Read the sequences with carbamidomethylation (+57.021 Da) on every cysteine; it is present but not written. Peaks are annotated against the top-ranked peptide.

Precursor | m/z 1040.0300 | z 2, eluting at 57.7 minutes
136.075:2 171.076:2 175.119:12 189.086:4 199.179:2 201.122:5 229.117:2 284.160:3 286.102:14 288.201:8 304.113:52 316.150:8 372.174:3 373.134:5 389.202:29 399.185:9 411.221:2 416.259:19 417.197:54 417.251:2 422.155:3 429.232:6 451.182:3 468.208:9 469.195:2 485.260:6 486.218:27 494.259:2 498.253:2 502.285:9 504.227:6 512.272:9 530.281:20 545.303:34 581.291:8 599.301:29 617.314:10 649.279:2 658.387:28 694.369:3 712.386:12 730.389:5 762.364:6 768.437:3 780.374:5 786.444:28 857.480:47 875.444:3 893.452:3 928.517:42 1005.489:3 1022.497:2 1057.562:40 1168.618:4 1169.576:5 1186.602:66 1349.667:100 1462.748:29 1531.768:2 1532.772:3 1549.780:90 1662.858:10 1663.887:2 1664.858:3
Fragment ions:
m/z 175.119: y1+
m/z 288.201: y2+
m/z 416.259: y3+
m/z 545.303: y4+
m/z 658.387: y5+
m/z 786.444: y6+
m/z 857.480: y7+
m/z 928.517: y8+
m/z 1057.562: y9+
m/z 1186.602: y10+
m/z 1349.667: y11+
m/z 1462.748: y12+
m/z 1549.780: y13+
m/z 1662.858: y14+
m/z 189.086: b2+
m/z 304.113: b3+
m/z 417.197: b4+
m/z 530.281: b5+
m/z 617.314: b6+
m/z 730.389: b7+
m/z 893.452: b8+
m/z 1022.497: b9+
m/z 768.437: y6-H2O+
m/z 1169.576: y10-NH3+
m/z 1531.768: y13-H2O+
m/z 171.076: b2-H2O+
m/z 286.102: b3-H2O+
m/z 399.185: b4-H2O+
m/z 512.272: b5-H2O+
m/z 599.301: b6-H2O+
m/z 712.386: b7-H2O+
m/z 875.444: b8-H2O+
m/z 389.202: a4+
m/z 502.285: a5+
m/z 201.122: internal IS
m/z 229.117: internal DL
m/z 316.150: internal SDL
m/z 422.155: internal YEE
m/z 429.232: internal SDLI
m/z 136.075: immonium Y
m/z 1532.772: y13-H2O+ isotope
Best hit: TSDLISLYEEAAQIEQLR
ID confidence: near certain, 99%
Mods: none
Molecular formula: C90H147N23O33
Theoretical neutral mass: 2078.0532 Da
Intensity explained: 89%
Bond coverage: 16 of 17
Protein match: Tetratricopeptide repeat protein 23-like (TTC23L, Q6PF05)
Position in protein: 251-268
Taxon: Homo sapiens
Order not shown by the fragments: T1-S2

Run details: The sample analysed here came from Homo sapiens. Digestion enzyme: trypsin. The method of fragmentation was HCD.